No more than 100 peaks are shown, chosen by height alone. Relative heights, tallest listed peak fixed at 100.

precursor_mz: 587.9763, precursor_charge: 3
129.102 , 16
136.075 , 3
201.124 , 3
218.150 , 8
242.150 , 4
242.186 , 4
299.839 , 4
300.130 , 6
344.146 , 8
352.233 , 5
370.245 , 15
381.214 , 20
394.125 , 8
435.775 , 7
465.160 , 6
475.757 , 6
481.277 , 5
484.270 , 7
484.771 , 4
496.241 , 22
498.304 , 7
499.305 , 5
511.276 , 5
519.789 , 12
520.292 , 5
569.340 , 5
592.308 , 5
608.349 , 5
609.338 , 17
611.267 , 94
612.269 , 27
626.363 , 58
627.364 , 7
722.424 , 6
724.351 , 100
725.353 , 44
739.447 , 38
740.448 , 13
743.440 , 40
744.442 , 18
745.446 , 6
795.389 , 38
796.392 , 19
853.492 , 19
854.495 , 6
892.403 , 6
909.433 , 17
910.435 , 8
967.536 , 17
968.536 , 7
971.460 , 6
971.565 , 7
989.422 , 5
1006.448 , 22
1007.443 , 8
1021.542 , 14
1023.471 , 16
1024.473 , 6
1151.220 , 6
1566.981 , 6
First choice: KLQQAGINNAIDDYAK [confident]
Chemical formula: C76H124N22O26
Calculated monoisotopic mass: 1760.9057 Da
Share of listed intensity explained: 88%
Bond coverage: 13 of 15
Species: Spironucleus salmonicida
Measured neutral mass: 1760.907 Da
Order not fixed by the main ion series: K1-L2, A15-K16
Ion assignments: 129.102 [y1-18], 136.075 [immonium Y], 201.124 [y2-17], 218.150 [y2], 242.150 [int(LQ)], 242.186 [b2], 300.130 [int(NNA)], 344.146 [int(IDD)], 352.233 [b3-18], 370.245 [b3], 381.214 [y3], 394.125 [int(DDY)], 465.160 [int(DDYA)], 475.757 [b9-17^2+], 481.277 [b4-17], 484.270 [b9^2+], 484.771 [b9^2+ 13C], 496.241 [y4], 498.304 [b4], 499.305 [b4 13C], 511.276 [b10-17^2+], 519.789 [b10^2+], 520.292 [b10^2+ 13C], 569.340 [b5], 608.349 [b6-18], 609.338 [b6-17], 611.267 [y5], 612.269 [y5 13C], 626.363 [b6], 627.364 [b6 13C], 722.424 [b7-17], 724.351 [y6], 725.353 [y6 13C], 739.447 [b7], 740.448 [b7 13C], 795.389 [y7], 796.392 [y7 13C], 853.492 [b8], 854.495 [b8 13C], 892.403 [y8-17], 909.433 [y8], 910.435 [y8 13C], 967.536 [b9], 968.536 [b9 13C], 1006.448 [y9-17], 1007.443 [y9-17 13C], 1021.542 [b10-17], 1023.471 [y9], 1024.473 [y9 13C]

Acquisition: The biological source of the sample is Spironucleus salmonicida. Native anti-HA co-immunoprecipitation from wild-type and HA-CHC transgenic S. salmonicida trophozoites without cross-linking; SDS-PAGE, Instant blue staining, in-gel trypsin digestion; label-free LC-MS/MS on Orbitrap Fusion Lumos; Scaffold spectral-count filtering. Conditions of this sample: extract: native anti-HA co-immunoprecipitation eluate. Digestion enzyme: trypsin. The instrument was Orbitrap Fusion Lumos.